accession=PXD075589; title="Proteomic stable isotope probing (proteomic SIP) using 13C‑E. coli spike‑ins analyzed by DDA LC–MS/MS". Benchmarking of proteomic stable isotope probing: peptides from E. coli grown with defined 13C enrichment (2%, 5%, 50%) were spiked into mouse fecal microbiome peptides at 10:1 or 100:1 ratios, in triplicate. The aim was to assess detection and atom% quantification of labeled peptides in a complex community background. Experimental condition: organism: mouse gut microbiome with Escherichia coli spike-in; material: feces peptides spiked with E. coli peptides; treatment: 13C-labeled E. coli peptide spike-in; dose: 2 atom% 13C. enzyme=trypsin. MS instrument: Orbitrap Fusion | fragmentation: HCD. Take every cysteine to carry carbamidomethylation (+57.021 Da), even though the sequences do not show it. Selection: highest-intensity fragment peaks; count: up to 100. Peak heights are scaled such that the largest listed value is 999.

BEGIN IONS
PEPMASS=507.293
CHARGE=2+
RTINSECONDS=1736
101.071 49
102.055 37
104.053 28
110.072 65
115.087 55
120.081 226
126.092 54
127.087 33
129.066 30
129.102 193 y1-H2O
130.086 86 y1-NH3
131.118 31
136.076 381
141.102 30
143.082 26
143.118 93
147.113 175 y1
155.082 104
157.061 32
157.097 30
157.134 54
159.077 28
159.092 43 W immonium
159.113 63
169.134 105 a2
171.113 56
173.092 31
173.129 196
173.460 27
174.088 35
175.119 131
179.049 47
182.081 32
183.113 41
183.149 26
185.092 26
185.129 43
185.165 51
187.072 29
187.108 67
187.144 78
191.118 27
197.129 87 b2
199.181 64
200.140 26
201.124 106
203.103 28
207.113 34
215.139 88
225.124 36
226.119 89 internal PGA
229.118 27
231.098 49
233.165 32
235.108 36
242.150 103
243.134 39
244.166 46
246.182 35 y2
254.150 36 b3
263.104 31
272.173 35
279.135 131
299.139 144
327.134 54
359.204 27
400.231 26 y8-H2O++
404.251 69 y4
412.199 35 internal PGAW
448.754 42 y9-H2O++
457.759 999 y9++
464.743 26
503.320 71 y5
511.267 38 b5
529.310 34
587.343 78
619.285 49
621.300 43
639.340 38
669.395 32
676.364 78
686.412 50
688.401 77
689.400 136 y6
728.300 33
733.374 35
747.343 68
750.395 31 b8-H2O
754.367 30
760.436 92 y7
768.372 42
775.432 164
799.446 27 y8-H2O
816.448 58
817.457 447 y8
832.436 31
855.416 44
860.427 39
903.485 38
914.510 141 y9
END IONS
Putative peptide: VPGAWVGTVK
Match probability: 0.99
Monoisotopic mass: 1012.5706 Da; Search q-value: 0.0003; Precursor neutral mass: 1012.571 Da